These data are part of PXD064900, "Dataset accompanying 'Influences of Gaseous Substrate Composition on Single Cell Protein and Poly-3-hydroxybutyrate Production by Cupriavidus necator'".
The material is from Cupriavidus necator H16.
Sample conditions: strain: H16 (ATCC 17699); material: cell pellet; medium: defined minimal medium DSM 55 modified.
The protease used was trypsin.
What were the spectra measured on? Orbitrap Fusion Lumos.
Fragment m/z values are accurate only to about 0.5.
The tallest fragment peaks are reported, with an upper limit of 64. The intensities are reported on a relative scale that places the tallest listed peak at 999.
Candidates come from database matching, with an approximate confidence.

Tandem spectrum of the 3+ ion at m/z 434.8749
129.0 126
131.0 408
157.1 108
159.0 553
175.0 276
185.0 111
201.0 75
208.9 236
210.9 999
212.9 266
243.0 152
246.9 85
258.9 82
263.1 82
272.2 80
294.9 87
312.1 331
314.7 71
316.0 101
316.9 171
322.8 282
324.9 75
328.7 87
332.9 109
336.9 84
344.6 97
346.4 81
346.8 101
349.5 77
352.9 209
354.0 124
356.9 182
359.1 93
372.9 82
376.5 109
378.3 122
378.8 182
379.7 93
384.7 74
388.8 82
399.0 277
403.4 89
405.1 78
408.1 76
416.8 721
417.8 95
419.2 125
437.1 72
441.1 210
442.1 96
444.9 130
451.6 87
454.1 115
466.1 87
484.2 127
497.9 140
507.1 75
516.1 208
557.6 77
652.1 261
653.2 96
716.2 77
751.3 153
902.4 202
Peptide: SAIESVM[Oxidation]QEHR
Assignment confidence: 99%
Alternatives: -
Elemental formula: C52H87N17O20S | Mass error: -0.4 ppm | Intensity explained: 26% | Source protein: Acetyl-coenzyme A synthetase (acsA, P31638) | Observed mass: 1301.603 Da | Order taken from the database: S1-A2, V6-Q8
Annotation:
159.0 → b2
131.0 → a2
312.1 → y2
175.0 → y1
441.1 → y3
516.1 → y8^2+
902.4 → y7
157.1 → y1-H2O
451.6 → y7^2+
349.5 → y5-H2O^2+
408.1 → y6^2+
507.1 → y8-H2O^2+
201.0 → b4^2+